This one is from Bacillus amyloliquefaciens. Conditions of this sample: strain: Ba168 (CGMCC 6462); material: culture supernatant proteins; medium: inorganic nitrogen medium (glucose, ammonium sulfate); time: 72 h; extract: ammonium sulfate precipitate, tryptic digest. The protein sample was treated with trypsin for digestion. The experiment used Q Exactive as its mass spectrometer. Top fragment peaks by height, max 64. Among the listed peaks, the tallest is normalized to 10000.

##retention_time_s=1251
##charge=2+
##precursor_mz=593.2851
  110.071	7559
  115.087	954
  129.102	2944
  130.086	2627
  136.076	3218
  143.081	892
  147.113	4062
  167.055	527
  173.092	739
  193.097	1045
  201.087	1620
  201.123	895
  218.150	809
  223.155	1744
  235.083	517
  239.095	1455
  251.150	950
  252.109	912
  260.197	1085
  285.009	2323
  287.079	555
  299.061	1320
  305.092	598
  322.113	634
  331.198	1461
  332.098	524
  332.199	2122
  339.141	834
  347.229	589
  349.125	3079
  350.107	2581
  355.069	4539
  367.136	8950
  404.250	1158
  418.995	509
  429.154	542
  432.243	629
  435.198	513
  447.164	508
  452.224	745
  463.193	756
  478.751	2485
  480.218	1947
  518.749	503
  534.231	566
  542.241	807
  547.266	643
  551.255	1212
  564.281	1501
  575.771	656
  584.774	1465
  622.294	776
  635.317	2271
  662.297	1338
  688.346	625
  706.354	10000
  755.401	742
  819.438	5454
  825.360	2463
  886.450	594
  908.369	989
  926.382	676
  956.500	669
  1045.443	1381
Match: DNHIAAC[Carbamidomethyl]GSIK
Posterior probability: 99%
Formula: C48H80N16O17S
Calculated mass: 1184.5608 Da
Precursor mass error: -4.3 ppm
Share of listed intensity explained: 68%
Bonds covered: 9 of 10
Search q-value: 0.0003
Identified fragments:
- imm(H), 110.07
- internal AA-CO, 115.09
- y_1-H2O, 129.10
- y_1-NH3, 130.09
- internal AA, 143.08
- y_1, 147.11
- internal SI, 201.12
- internal HI-CO, 223.16
- internal HI, 251.15
- internal NH, 252.11
- y_2, 260.20
- internal C[Carbamidomethyl]GS-H2O, 287.08
- internal C[Carbamidomethyl]GS, 305.09
- a_3, 339.14
- y_3, 347.23
- b_3-H2O, 349.13
- b_3-NH3, 350.11
- b_3, 367.14
- y_4, 404.25
- a_4, 452.22
- b_4-NH3, 463.19
- y_9++, 478.75
- b_4, 480.22
- b_5-NH3, 534.23
- b_5, 551.26
- y_5, 564.28
- p-NH3++, 584.77
- b_6, 622.29
- y_6, 635.32
- y_7-H2O, 688.35
- y_7, 706.35
- y_8, 819.44
- b_9-H2O, 908.37
- b_9, 926.38
- y_9, 956.50